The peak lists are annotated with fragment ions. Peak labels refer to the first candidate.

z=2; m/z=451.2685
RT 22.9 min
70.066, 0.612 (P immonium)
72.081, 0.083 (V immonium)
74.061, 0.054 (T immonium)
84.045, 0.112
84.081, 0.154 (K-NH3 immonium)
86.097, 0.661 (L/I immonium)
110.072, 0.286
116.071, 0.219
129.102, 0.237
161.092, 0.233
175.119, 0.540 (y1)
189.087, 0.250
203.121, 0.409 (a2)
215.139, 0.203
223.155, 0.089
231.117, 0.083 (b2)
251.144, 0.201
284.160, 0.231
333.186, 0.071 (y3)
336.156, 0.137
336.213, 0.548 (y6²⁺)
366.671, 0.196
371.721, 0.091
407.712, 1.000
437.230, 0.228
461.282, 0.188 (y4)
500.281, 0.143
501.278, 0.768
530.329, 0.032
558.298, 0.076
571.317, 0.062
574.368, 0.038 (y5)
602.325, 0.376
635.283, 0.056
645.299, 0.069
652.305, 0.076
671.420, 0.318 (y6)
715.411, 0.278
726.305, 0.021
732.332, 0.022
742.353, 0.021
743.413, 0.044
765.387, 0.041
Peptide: MVPIKGTR
Confidence in the match: 99%
Next best: none close
Calculated mass: 900.5215 Da; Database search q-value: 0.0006; Source protein: Zinc finger protein Pegasus (Ikzf5, Q8BU00); Taxon: Mus musculus; Precursor neutral mass: 900.522 Da

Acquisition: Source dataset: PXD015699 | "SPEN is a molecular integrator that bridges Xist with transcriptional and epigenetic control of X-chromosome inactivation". Sample from Mus musculus. Sample conditions: material: nuclear extract; extract: GFP-trap immunoprecipitate. The digestion used trypsin. Note that the data were acquired on Q Exactive HF-X with HCD fragmentation.